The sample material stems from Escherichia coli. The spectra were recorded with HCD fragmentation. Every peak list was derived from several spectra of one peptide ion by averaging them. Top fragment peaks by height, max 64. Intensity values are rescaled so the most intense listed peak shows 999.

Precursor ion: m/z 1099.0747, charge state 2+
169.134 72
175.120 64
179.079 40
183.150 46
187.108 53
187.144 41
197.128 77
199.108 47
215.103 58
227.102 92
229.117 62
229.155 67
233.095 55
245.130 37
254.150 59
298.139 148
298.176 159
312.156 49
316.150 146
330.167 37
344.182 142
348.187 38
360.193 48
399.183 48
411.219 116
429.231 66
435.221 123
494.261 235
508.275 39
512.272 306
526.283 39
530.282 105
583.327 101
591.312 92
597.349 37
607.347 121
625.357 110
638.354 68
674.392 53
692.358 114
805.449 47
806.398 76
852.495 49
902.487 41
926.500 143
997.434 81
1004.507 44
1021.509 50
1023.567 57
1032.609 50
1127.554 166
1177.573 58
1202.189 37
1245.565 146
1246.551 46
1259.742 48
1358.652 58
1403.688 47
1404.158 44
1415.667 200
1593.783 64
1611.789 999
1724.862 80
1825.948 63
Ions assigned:
m/z 348.187: y4
m/z 435.221: y5 +S
m/z 591.312: y7 +GV
m/z 692.358: y8 +T
m/z 805.449: y9 +I
m/z 1358.652: y14
m/z 215.103: b2 +DV
m/z 316.150: b3 +T
m/z 429.231: b4 +L
m/z 530.282: b5 +T
m/z 298.139: b3-H2O
m/z 411.219: b4-H2O
m/z 512.272: b5-H2O
m/z 625.357: b6-H2O
m/z 187.108: a2
m/z 254.150: PVG internal
Top hit: DVTLTLPVGLFTC[Dioxidation]ITGVSGSGK
ID confidence: 0.90
Calculated mass: 2196.1348 Da
Bonds covered: 10 of 21
Taxon: Escherichia coli